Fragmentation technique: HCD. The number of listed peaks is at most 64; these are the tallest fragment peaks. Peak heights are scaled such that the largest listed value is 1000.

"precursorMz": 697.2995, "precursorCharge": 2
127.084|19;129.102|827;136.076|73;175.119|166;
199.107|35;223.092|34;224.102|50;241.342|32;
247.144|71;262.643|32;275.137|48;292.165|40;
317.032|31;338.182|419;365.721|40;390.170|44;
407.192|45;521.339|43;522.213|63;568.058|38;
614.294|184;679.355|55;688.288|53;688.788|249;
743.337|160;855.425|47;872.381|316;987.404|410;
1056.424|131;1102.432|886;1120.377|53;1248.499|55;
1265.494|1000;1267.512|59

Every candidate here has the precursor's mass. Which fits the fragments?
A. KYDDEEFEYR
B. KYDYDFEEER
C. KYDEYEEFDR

Answer: A

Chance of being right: 99%
Ions assigned:
mz,ion
1265.494,y_9
1102.432,y_8
338.182,y_2
987.404,y_7
872.381,y_6
688.788,precursor-NH3(2+)
614.294,y_4
175.119,y_1
743.337,y_5
1056.424,b_8
136.076,Y immonium
688.288,precursor-H2O(2+)
275.137,b_2-NH3
407.192,b_3
390.170,b_3-NH3
292.165,b_2